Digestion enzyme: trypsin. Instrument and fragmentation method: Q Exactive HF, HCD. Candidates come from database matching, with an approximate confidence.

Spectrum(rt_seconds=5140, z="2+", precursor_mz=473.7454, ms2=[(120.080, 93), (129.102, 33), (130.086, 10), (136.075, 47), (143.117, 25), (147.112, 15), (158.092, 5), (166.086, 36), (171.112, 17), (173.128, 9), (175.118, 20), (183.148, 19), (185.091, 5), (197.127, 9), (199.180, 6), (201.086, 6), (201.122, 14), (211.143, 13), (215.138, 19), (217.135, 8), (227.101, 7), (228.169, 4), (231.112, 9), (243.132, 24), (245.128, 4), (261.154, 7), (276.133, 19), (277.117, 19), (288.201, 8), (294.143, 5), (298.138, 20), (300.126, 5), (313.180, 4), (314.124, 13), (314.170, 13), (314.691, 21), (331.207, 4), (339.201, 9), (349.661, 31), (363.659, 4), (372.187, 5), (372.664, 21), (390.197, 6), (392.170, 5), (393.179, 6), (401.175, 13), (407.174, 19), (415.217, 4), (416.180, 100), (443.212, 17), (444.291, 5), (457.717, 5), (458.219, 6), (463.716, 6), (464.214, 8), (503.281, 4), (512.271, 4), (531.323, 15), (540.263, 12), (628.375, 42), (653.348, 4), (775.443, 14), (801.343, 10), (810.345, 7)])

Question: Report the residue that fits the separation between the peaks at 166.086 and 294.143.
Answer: Difference 128.057, in line with glutamine (Q) (residue mass 128.059).

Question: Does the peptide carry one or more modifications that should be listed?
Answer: Modifications to report: none.

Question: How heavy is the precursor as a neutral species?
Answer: The value is 945.476 Da, the product of (m/z − 1.00728) and 2.

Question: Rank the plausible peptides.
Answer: IEAEPIQF 99%

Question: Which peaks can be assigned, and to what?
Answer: 120.080 [immonium F] | 166.086 [y1+] | 243.132 [b2+] | 298.138 [int AEP] | 276.133 [y2-H2O+] | 277.117 [y2-NH3+] | 215.138 [a2+] | 443.212 [b4+] | 314.170 [b3+] | 540.263 [b5+] | 339.201 [int PIQ] | 390.197 [y3-NH3+] | 294.143 [y2+] | 653.348 [b6+] | 512.271 [a5+] | 415.217 [a4+]

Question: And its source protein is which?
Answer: Titin (Ttn, A2ASS6), residues 9717 to 9724.

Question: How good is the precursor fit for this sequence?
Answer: The mass error is -4.8 ppm, as the calculated m/z is 473.7477.